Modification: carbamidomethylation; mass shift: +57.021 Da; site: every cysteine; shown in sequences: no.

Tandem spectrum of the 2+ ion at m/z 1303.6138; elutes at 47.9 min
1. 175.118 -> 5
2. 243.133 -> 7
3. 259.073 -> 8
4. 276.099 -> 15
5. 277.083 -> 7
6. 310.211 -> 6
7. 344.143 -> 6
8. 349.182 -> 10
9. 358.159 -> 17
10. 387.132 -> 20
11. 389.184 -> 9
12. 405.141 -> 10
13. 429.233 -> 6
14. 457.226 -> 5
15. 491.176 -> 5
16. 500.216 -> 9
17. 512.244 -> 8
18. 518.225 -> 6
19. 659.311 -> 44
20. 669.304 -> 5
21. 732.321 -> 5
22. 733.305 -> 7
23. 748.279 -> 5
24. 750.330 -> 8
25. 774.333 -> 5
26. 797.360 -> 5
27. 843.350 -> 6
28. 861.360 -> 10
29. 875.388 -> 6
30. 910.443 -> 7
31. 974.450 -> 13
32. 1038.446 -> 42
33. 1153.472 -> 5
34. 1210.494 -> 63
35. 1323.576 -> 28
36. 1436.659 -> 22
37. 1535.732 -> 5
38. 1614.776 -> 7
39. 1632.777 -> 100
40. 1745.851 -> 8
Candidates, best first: {"IEDVEM[Oxidation]QLPVLIGDYTDFYSSR": "99%"}
Molecular formula: C116H176N26O40S
Calculated monoisotopic mass: 2605.2258 Da
Matched intensity: 95%
Organism: Flavobacterium johnsoniae
Observed mass: 2605.213 Da
Ions assigned:
1. 175.118 -> 5 y1
2. 243.133 -> 7 b2
3. 259.073 -> 8 EM[Oxidation]-H2O internal
4. 276.099 -> 15 M[Oxidation]Q internal
5. 277.083 -> 7 EM[Oxidation] internal
6. 310.211 -> 6 LPV internal
7. 344.143 -> 6 EDV internal
8. 349.182 -> 10 y3
9. 358.159 -> 17 b3
10. 387.132 -> 20 EM[Oxidation]Q-H2O internal
11. 389.184 -> 9 M[Oxidation]QL internal
12. 405.141 -> 10 EM[Oxidation]Q internal
13. 429.233 -> 6 a4
14. 457.226 -> 5 b4
15. 491.176 -> 5 DVEM[Oxidation] internal
16. 500.216 -> 9 none
17. 512.244 -> 8 y4
18. 518.225 -> 6 EM[Oxidation]QL internal
19. 659.311 -> 44 y5
20. 669.304 -> 5 b6-CH4SO
21. 732.321 -> 5 none
22. 733.305 -> 7 b6
23. 748.279 -> 5 none
24. 750.330 -> 8 none
25. 774.333 -> 5 y6
26. 797.360 -> 5 b7-CH4SO
27. 843.350 -> 6 b7-H2O
28. 861.360 -> 10 b7
29. 875.388 -> 6 y7
30. 910.443 -> 7 b8-CH4SO
31. 974.450 -> 13 b8
32. 1038.446 -> 42 y8
33. 1153.472 -> 5 y9
34. 1210.494 -> 63 y10
35. 1323.576 -> 28 y11
36. 1436.659 -> 22 y12
37. 1535.732 -> 5 y13
38. 1614.776 -> 7 y14-H2O
39. 1632.777 -> 100 y14
40. 1745.851 -> 8 y15

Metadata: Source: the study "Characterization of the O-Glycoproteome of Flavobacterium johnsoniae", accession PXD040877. Sampled organism(s): Flavobacterium johnsoniae UW101. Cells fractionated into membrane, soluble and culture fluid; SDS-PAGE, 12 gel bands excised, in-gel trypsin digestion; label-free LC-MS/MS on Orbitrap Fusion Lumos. Cleaved with trypsin. Spectra were acquired on Orbitrap Fusion Lumos.